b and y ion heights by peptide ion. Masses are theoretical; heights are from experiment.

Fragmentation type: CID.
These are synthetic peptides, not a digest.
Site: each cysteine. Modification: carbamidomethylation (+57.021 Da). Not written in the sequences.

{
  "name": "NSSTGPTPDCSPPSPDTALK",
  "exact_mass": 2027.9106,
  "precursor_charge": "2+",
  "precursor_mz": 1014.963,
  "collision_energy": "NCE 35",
  "m_z": [289.114, 331.234, 390.162, 432.282, 447.183, 544.236, 547.309, 586.784, 644.298, 644.361, 645.284, 692.824, 731.393, 742.337, 743.348, 791.875, 820.385, 828.446, 857.364, 870.909, 914.425, 925.499, 957.941, 1017.394, 1104.426, 1172.562, 1201.479, 1287.589, 1384.641, 1385.564, 1482.617, 1485.689, 1582.742, 1597.643, 1639.763, 1698.691, 1740.811, 1769.728, 1827.843, 1882.812],
  "int": [19, 84, 76, 539, 107, 44, 203, 163, 3303, 3303, 690, 1487, 337, 66, 104, 1616, 4489, 953, 898, 3403, 2197, 9999, 831, 36, 2478, 1897, 125, 230, 9828, 2057, 32, 277, 1423, 964, 1131, 221, 273, 459, 68, 908],
  "assignment": ["b3", "y3", "b4", "y4", "b5", "b6", "y5", "y11++", "y12++", "y6", "b7", "y13++", "y7", "b8", "y14++", "y15++", "y16++", "y8", "b9", "y17++", "y18++", "y9", "y19++", "b10", "b11", "y11", "b12", "y12", "y13", "b14", "b15", "y14", "y15", "b16", "y16", "b17", "y17", "b18", "y18", "b19"]
}

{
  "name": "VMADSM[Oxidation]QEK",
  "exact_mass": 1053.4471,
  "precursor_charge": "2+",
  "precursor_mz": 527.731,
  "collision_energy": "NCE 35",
  "m_z": [231.116, 302.153, 377.158, 412.676, 417.180, 478.197, 504.212, 551.249, 638.281, 651.248, 753.308, 779.306, 824.345, 908.349, 955.386],
  "int": [1864, 1584, 761, 1208, 1161, 1728, 1029, 284, 1720, 588, 1854, 357, 9999, 697, 331],
  "assignment": ["b2", "b3", "y6++", "y7++", "b4", "y8++", "b5", "y4", "y5", "b6", "y6", "b7", "y7", "b8", "y8"]
}

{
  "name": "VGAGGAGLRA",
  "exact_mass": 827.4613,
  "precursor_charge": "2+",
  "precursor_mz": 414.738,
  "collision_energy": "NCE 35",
  "m_z": [157.097, 228.134, 244.153, 246.156, 272.664, 285.156, 301.174, 336.693, 342.177, 359.240, 365.204, 370.214, 470.236, 487.299, 544.320, 583.320, 601.342, 672.379, 729.400, 739.421],
  "int": [4370, 2798, 49, 1975, 180, 2209, 188, 5668, 1693, 995, 1932, 6918, 174, 3632, 6176, 839, 9999, 6874, 5497, 158],
  "assignment": ["b2", "b3", "y5++", "y2", "y6++", "b4", "y7++", "y8++", "b5", "y3", "y9++", "b9++", "b7", "y5", "y6", "b8", "y7", "y8", "y9", "b9"]
}

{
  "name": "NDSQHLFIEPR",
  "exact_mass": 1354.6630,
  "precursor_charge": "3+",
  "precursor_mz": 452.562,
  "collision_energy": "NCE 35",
  "m_z": [136.589, 175.119, 201.111, 230.077, 257.653, 272.172, 291.617, 317.109, 331.187, 348.159, 401.214, 421.693, 456.259, 478.235, 514.298, 520.288, 542.757, 563.804, 582.227, 591.283, 621.317, 661.367, 695.311, 774.451, 842.379, 911.510, 955.463],
  "int": [30, 104, 215, 1527, 490, 2362, 86, 258, 391, 319, 1337, 1047, 67, 335, 2173, 1839, 901, 9999, 268, 118, 3308, 1139, 132, 147, 139, 57, 55],
  "assignment": ["y2++", "y1", "y3++", "b2", "y4++", "y2", "b5++", "b3", "y5++", "b6++", "y3", "b7++", "y7++", "b8++", "y4", "y8++", "b9++", "y9++", "b5", "b10++", "y10++", "y5", "b6", "y6", "b7", "y7", "b8"]
}

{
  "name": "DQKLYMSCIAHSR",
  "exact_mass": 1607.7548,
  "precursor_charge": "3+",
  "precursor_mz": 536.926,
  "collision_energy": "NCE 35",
  "m_z": [175.119, 200.109, 235.627, 243.140, 244.093, 262.151, 292.169, 324.671, 372.185, 372.188, 390.191, 399.210, 415.701, 433.707, 470.247, 481.221, 485.272, 513.723, 562.752, 570.265, 583.331, 605.783, 619.294, 648.335, 674.313, 683.342, 743.362, 747.371, 779.376, 830.394, 866.408, 961.434, 1026.438, 1124.498, 1139.522, 1210.559],
  "int": [1473, 408, 871, 412, 1487, 1151, 358, 278, 1211, 1211, 961, 3094, 1963, 1331, 6549, 4228, 2204, 3304, 4265, 1095, 2622, 667, 8676, 2538, 2458, 9999, 1375, 1102, 739, 1713, 169, 404, 549, 78, 101, 43],
  "assignment": ["y1", "y3++", "y4++", "b4++", "b2", "y2", "y5++", "b5++", "y6++", "b3", "b6++", "y3", "y7++", "b7++", "y4", "y8++", "b4", "b8++", "y9++", "b9++", "y5", "b10++", "y10++", "b5", "b11++", "y11++", "y6", "y12++", "b6", "y7", "b7", "y8", "b8", "y9", "b9", "b10"]
}

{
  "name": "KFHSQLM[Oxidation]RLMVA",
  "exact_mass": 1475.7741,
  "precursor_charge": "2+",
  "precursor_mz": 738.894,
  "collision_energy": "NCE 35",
  "m_z": [276.171, 320.164, 371.206, 413.230, 425.238, 433.248, 489.267, 500.262, 579.316, 589.349, 601.313, 628.320, 644.836, 694.370, 849.469, 888.440, 977.527, 1044.541, 1064.559, 1157.625, 1201.618, 1348.686],
  "int": [455, 94, 164, 538, 1431, 127, 91, 411, 504, 1117, 3266, 1615, 4157, 9999, 1218, 255, 1067, 348, 2727, 122, 602, 579],
  "assignment": ["b2", "y3", "b6++", "b3", "y7++", "y4", "y8++", "b4", "b9++", "y5", "y10++", "b5", "b10++", "b11++", "y7", "b7", "y8", "b8", "y9", "b9", "y10", "y11"]
}

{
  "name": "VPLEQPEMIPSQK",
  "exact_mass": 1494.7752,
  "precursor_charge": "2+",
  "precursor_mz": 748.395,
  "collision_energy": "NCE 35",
  "m_z": [275.171, 310.213, 352.194, 362.203, 416.715, 439.255, 459.256, 465.242, 529.271, 567.314, 572.340, 593.792, 650.334, 664.366, 698.861, 703.381, 793.409, 832.423, 924.450, 929.476, 1037.534, 1057.535, 1134.586, 1186.577, 1221.618, 1299.661, 1349.677, 1396.714],
  "int": [132, 366, 25, 356, 23, 1164, 7250, 70, 98, 3352, 993, 69, 147, 130, 5903, 856, 414, 483, 690, 9999, 4746, 1590, 115, 1405, 131, 936, 272, 82],
  "assignment": ["y2", "b3", "y6++", "y3", "y7++", "b4", "y4", "y8++", "y9++", "b5", "y5", "y10++", "y11++", "b6", "y12++", "y6", "b7", "y7", "b8", "y8", "b9", "y9", "b10", "y10", "b11", "y11", "b12", "y12"]
}

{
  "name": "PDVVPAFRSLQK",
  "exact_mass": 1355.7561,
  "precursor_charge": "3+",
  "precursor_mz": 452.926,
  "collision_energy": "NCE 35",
  "m_z": [138.089, 147.113, 213.087, 275.171, 312.155, 316.198, 388.255, 389.732, 411.224, 425.251, 441.745, 473.777, 485.261, 508.277, 523.311, 541.803, 572.846, 579.314, 605.833, 630.359, 631.389, 726.382, 778.457, 849.494, 882.483, 946.547, 969.515, 1045.615, 1082.599],
  "int": [4, 324, 2617, 74, 2145, 61, 58, 112, 1226, 737, 192, 7695, 130, 181, 4494, 177, 8163, 107, 588, 9999, 1651, 14, 142, 166, 22, 1124, 19, 33, 51],
  "assignment": ["y2++", "y1", "b2", "y2", "b3", "y5++", "y3", "y6++", "b4", "y7++", "b8++", "y8++", "b9++", "b5", "y9++", "b10++", "y10++", "b6", "b11++", "y11++", "y5", "b7", "y6", "y7", "b8", "y8", "b9", "y9", "b10"]
}

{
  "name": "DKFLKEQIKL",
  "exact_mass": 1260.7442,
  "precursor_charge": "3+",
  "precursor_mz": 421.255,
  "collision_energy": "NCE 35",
  "m_z": [132.102, 187.144, 196.102, 244.129, 251.173, 260.197, 315.695, 316.692, 373.281, 379.742, 381.213, 391.198, 436.284, 445.243, 501.340, 501.785, 504.282, 509.818, 565.832, 630.382, 632.377, 758.477, 761.419, 871.561, 889.478, 1002.562, 1018.630],
  "int": [287, 12, 5, 468, 18, 526, 118, 48, 450, 685, 219, 408, 1782, 143, 730, 730, 497, 9999, 2107, 451, 240, 376, 68, 45, 74, 250, 15],
  "assignment": ["y1", "y3++", "b3++", "b2", "y4++", "y2", "y5++", "b5++", "y3", "y6++", "b6++", "b3", "y7++", "b7++", "y4", "b8++", "b4", "y8++", "b9++", "y5", "b5", "y6", "b6", "y7", "b7", "b8", "y8"]
}

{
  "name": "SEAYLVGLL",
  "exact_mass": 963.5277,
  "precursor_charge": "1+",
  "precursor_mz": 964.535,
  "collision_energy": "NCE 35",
  "m_z": [288.119, 302.207, 401.276, 451.182, 514.360, 564.266, 663.335, 677.423, 720.356, 748.460, 833.440, 877.503],
  "int": [73, 3, 182, 157, 282, 699, 2546, 225, 1429, 142, 9999, 5],
  "assignment": ["b3", "y3", "y4", "b4", "y5", "b5", "b6", "y6", "b7", "y7", "b8", "y8"]
}